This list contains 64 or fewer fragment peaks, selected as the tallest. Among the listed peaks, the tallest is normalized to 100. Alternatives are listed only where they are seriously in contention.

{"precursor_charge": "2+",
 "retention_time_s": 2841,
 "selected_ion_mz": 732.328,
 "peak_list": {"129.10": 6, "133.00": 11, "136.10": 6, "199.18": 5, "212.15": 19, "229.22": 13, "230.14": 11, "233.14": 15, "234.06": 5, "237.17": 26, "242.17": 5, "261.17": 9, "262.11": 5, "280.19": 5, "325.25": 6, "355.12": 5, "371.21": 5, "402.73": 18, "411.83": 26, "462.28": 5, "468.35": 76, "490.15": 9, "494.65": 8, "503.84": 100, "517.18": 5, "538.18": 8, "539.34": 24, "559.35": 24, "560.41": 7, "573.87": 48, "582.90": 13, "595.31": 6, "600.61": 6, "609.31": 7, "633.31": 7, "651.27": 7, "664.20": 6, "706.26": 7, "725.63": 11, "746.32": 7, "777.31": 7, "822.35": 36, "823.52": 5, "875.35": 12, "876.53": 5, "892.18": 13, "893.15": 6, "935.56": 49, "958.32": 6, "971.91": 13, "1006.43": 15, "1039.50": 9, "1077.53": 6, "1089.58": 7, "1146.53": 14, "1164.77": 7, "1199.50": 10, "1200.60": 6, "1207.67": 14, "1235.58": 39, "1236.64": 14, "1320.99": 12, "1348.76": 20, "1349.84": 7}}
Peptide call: TYC(cam)FDAFPSIDK
Conf.: strong, 90%
Mods: carbamidomethylation on C3 | Formula: C67H94N14O21S | Share of listed intensity explained: 17% | Cleavages seen: 8 of 11 | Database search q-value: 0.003 | Protein: Alpha/beta hydrolase domain-containing protein 17C (ABHD17C, Q6PCB6) | Organism: Homo sapiens
Fragment annotation:
* 462.28 = y4
* 559.35 = y5 +P
* 706.26 = y6 +F
* 777.31 = y7 +A
* 892.18 = y8 +D
* 1039.50 = y9 +F
* 1199.50 = y10 +C(cam)
* 1089.58 = b9
* 129.10 = y1-H2O
* 875.35 = y8-NH3
* 237.17 = a2
* 136.10 = imm. Y
* 560.41 = y5 isotope
* 876.53 = y8-NH3 isotope
* 893.15 = y8 isotope
* 1200.60 = y10 isotope

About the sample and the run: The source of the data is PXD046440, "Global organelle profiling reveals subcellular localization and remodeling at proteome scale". Species in the dataset: Homo sapiens and Human coronavirus OC43. Proteolysis was carried out with trypsin. Acquisition: HCD on Orbitrap Fusion Lumos. The fragment scans are low resolution (about ±0.5 m/z).